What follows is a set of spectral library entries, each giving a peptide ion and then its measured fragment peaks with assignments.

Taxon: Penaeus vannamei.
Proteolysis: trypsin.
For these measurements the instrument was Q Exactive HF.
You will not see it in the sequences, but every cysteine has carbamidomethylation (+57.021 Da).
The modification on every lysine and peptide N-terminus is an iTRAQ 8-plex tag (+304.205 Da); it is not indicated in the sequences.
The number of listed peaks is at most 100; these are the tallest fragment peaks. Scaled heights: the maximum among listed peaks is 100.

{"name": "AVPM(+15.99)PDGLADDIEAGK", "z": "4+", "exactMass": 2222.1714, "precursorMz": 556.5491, "peaks": [[102.06,18,"imm. E"],[110.07,24],[129.10,6],[136.08,53],[139.09,5],[141.09,7],[143.10,18],[145.10,25],[145.11,8],[147.08,6],[147.11,7],[153.11,10],[157.10,9],[157.13,10],[158.08,12],[159.09,6],[159.10,7],[160.09,16],[161.11,7],[163.10,6],[163.11,11],[165.05,7],[166.97,19],[175.12,13],[182.08,16],[183.15,11],[185.13,7],[201.12,8],[201.18,46],[203.18,7],[205.19,5],[207.11,7],[212.10,6],[215.08,17],[219.19,58],[221.19,11],[223.20,6],[245.10,13],[253.08,12],[253.12,6],[254.67,6,"y2++"],[263.14,5],[270.11,6],[286.15,16],[289.70,8],[302.17,6],[305.21,31,"cleaved tag"],[314.14,33],[323.22,7],[347.17,6],[358.72,20],[374.23,13],[376.25,32,"b1"],[384.71,9],[392.24,34],[393.22,59],[394.21,8],[401.20,7],[402.23,15],[404.28,7],[418.30,10],[434.25,10],[443.25,13],[447.32,8,"a2"],[449.77,23],[450.26,9],[451.31,67,"y1"],[468.27,6],[475.32,61,"b2"],[494.76,6],[508.34,63,"y2"],[548.36,6],[562.35,6,"y3-NH3"],[564.40,6],[565.36,100],[579.37,26,"y3"],[597.31,15],[603.34,29],[627.28,6],[636.40,56],[645.33,21],[664.34,8],[684.28,9],[696.38,24],[708.42,12,"y4"],[716.42,9],[719.40,15,"b4"],[749.48,22],[785.44,65],[801.41,8],[803.45,39],[859.44,9],[862.44,7],[898.54,12],[899.52,5],[916.54,30],[928.37,10],[947.45,7],[967.58,5],[988.50,6,"b7"]]}
Assignment confidence: near certain